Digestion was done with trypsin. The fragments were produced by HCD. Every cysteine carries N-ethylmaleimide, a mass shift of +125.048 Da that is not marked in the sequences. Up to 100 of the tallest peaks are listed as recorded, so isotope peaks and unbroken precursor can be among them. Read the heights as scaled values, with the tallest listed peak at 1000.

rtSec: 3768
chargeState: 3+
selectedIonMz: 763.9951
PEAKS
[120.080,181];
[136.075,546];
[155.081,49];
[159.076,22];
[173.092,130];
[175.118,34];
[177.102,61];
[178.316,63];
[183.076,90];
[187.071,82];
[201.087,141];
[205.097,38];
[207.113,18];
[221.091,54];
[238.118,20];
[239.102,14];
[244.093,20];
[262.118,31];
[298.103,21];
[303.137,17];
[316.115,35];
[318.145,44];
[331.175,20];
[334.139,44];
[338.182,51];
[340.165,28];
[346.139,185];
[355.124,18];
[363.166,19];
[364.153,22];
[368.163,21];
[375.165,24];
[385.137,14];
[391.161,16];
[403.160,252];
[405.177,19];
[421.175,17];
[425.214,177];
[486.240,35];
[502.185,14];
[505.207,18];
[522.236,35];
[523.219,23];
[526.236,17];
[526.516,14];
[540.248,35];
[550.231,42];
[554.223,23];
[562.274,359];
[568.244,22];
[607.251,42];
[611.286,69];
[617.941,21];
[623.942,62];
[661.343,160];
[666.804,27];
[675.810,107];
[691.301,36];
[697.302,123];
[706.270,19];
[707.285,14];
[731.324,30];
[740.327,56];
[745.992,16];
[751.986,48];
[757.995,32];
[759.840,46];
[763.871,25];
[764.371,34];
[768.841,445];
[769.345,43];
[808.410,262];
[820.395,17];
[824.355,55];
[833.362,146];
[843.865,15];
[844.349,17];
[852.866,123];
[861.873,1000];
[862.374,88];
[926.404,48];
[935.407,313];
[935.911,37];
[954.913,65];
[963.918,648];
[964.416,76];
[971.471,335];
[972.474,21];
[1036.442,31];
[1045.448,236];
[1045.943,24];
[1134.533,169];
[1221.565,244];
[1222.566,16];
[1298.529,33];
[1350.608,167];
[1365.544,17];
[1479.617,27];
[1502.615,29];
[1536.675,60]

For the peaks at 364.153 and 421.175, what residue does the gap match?
Difference 57.022, in line with glycine (G) (residue mass 57.021).

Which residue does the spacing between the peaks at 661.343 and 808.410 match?
The difference is 147.067, which corresponds to phenylalanine (F), residue mass 147.068.

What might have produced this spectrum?
EAYGFGEGEESYYFVHSYR
Estimated confidence: high, 99%
Other contenders: -

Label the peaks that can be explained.
175.12 is y1 | 338.18 is y2 | 425.21 is y3 | 562.27 is y4 | 661.34 is y5 | 331.18 is y5^2 | 808.41 is y6 | 971.47 is y7 | 486.24 is y7^2 | 1134.53 is y8 | 1221.57 is y9 | 611.29 is y9^2 | 1350.61 is y10 | 675.81 is y10^2 | 740.33 is y11^2 | 1536.68 is y12 | 768.84 is y12^2 | 833.36 is y13^2 | 861.87 is y14^2 | 935.41 is y15^2 | 963.92 is y16^2 | 1045.45 is y17^2 | 697.30 is y17^3 | 201.09 is b2 | 364.15 is b3 | 421.18 is b4 | 568.24 is b5 | 666.80 is y10-H2O^2 | 731.32 is y11-H2O^2 | 759.84 is y12-H2O^2 | 824.36 is y13-H2O^2 | 852.87 is y14-H2O^2 | 926.40 is y15-H2O^2 | 954.91 is y16-H2O^2 | 1036.44 is y17-H2O^2 | 183.08 is b2-H2O | 346.14 is b3-H2O | 403.16 is b4-H2O | 550.23 is b5-H2O | 607.25 is b6-H2O | 173.09 is a2 | 540.25 is a5 | 758.00 is precursor-H2O^3 | 159.08 is internal GE-CO | 177.10 is internal GF-CO | 187.07 is internal GE | 205.10 is internal GF | 221.09 is internal YG | 244.09 is internal GEG | 262.12 is internal GFG | 298.10 is internal EGE-H2O | 316.12 is internal EGE | 334.14 is internal FGE | 368.16 is internal YGF | 391.16 is internal GFGE | 120.08 is F immonium | 136.08 is Y immonium | 769.35 is y12^2 isotope | 862.37 is y14^2 isotope | 935.91 is y15^2 isotope | 964.42 is y16^2 isotope | 972.47 is y7 isotope | 1045.94 is y17^2 isotope | 1222.57 is y9 isotope